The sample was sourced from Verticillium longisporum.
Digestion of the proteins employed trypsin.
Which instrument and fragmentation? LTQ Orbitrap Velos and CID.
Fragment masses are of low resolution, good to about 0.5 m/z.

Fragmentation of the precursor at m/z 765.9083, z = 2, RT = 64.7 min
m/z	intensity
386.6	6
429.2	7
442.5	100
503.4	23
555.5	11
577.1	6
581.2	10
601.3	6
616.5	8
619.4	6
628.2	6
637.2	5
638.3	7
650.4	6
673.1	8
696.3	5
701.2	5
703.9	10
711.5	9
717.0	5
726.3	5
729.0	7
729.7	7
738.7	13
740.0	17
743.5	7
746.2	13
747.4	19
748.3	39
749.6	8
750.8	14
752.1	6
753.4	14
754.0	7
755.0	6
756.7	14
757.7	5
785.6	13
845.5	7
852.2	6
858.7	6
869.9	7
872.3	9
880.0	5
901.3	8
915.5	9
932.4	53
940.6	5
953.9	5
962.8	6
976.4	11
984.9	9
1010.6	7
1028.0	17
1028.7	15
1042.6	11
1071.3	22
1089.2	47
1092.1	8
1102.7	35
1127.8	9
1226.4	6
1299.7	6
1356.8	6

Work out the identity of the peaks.
429.2	b4+
442.5	y4+
555.5	y5+
581.2	b6-H2O+
746.2	b7+
756.7	precursor-H2O++
785.6	y7+
915.5	y8-NH3+
932.4	y8+
976.4	b9+
1102.7	y10+
1299.7	b12+
1356.8	b13+

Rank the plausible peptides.
TDLVGLFDDLPIGR
Est. probability: 0.99
Other candidates: none found

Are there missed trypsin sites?
No site was missed.

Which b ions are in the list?
b4, b7, b9, b12 and b13.

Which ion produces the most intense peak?
m/z 442.5 is assigned as y4+, that is, the last 4 residues (PIGR), charge 1+.